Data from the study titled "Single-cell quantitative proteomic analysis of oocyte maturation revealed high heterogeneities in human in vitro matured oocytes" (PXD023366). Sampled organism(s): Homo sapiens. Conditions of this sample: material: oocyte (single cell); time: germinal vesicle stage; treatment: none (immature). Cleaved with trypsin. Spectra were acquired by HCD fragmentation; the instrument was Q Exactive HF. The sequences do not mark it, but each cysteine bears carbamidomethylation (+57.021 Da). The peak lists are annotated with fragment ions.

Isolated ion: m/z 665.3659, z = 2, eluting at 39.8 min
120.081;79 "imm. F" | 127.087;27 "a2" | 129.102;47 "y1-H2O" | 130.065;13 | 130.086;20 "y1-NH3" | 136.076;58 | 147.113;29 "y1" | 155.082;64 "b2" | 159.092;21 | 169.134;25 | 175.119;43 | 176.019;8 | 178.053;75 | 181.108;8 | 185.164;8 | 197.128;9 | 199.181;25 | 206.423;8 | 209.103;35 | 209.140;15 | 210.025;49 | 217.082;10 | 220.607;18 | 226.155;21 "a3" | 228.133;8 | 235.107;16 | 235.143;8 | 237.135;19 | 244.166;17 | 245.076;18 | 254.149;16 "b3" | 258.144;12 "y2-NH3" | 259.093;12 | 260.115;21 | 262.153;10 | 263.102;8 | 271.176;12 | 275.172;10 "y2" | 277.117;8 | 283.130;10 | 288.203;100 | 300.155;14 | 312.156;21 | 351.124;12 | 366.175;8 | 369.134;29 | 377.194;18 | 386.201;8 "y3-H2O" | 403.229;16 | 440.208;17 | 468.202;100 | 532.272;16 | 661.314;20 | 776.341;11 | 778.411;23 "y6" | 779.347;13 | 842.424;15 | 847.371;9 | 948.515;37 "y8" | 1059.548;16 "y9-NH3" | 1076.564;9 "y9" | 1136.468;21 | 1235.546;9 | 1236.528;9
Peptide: GPVQGIINFEQK (0.99)
Modified residues: none | Molecular formula: C60H96N16O18 | Backbone bonds with an ion: 6 of 11 | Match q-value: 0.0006 | Source protein: Superoxide dismutase [Cu-Zn] (SOD1, P00441) | Protein positions: 13-24 | Organism: Homo sapiens | Cleavage: one end was not made by the enzyme | Order not fixed by the main ion series: G1-P2, G5-I6, I7-E10